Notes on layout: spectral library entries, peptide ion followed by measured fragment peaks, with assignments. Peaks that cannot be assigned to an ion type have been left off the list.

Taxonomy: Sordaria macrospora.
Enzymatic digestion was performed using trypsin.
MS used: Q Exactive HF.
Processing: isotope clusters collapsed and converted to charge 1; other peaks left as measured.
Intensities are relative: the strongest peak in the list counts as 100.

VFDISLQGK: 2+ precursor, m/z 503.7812
72.082: 59% "Imm-V"
84.045: 10% "Imm-Q-17"
84.082: 16% "Imm-K-17"
86.097: 63% "Imm-L/I"
101.071: 19% "Imm-Q"
120.081: 100% "Imm-F"
129.103: 30% "y1-18"
130.087: 13% "y1-17"
147.113: 17% "y1"
173.129: 47% "internal IS-28"
201.124: 32% "internal IS"
204.134: 11% "y2"
219.150: 50% "a2"
229.118: 7% "internal DI"
235.108: 4% "internal FD-28"
242.150: 3% "internal LQ"
247.144: 9% "b2"
263.103: 4% "internal FD"
298.138: 3% "internal DIS-18"
315.166: 14% "y3-17"
316.150: 4% "internal DIS"
329.182: 3% "internal SLQ"
332.194: 15% "y3"
362.173: 12% "b3"
445.275: 8% "y4"
532.310: 22% "y5"
645.396: 14% "y6"
760.421: 38% "y7"
907.487: 10% "y8"
Certainty: secure, 99%

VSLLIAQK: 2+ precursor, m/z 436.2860
72.081: 80% "Imm-V"
84.045: 2% "Imm-Q-17"
84.081: 6% "Imm-K-17"
86.097: 100% "Imm-L/I"
101.071: 2% "Imm-Q"
129.102: 9% "y1-18"
130.086: 3% "y1-17"
147.112: 9% "y1"
157.134: 1% "internal IA-28"
159.113: 13% "a2"
169.097: 2% "b2-18"
173.129: 15% "internal SL-28"
183.114: 5% "internal SL-18"
185.129: 1% "internal IA"
187.108: 10% "b2"
199.181: 35% "internal LL-28"
200.104: 2% "internal AQ"
201.124: 9% "internal SL"
227.176: 13% "internal LL"
258.147: 9% "y2-17"
275.171: 8% "y2"
282.182: 9% "b3-18"
314.208: 3% "internal SLL"
346.208: 17% "y3"
459.293: 14% "y4"
572.378: 13% "y5"
685.460: 7% "y6"
772.499: 14% "y7"
Certainty: secure, 99%